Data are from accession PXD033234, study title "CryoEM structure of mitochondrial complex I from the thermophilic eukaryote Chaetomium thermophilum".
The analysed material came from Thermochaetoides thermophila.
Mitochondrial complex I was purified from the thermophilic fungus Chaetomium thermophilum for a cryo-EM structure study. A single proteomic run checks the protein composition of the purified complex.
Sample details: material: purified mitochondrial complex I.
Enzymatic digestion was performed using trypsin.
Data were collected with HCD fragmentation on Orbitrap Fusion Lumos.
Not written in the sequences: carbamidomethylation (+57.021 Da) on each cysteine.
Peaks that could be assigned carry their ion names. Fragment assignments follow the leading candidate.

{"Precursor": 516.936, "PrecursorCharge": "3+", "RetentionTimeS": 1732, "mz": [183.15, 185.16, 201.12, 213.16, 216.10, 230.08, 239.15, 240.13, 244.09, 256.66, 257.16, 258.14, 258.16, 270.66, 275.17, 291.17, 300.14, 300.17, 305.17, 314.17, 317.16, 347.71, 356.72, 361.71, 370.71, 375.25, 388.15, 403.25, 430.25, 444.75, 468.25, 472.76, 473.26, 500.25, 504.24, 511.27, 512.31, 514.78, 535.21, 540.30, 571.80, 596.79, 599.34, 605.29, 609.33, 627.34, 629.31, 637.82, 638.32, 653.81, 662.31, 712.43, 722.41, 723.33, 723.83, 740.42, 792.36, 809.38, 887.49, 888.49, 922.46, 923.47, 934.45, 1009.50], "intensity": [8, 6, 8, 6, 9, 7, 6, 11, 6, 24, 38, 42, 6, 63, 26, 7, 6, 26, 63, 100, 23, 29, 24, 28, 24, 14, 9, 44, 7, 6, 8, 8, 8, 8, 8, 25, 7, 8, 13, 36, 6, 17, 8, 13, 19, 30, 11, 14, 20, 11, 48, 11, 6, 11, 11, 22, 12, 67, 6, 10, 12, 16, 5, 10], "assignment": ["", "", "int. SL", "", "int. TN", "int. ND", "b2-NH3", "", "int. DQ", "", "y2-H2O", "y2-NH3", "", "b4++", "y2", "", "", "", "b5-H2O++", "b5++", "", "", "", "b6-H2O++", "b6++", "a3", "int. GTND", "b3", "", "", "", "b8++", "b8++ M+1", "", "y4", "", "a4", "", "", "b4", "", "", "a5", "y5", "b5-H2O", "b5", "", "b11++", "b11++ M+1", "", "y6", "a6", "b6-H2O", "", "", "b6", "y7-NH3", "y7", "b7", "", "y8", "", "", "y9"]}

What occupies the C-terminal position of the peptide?
K = lysine.

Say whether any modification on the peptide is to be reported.
No modifications to list.

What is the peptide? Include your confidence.
RVFHSLFGTNDQK
Assignment confidence: 0.99

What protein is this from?
Probable enoyl-CoA hydratase, mitochondrial (CTHT_0070770, G0SFG9, Chaetomium thermophilum), residues 263 to 275.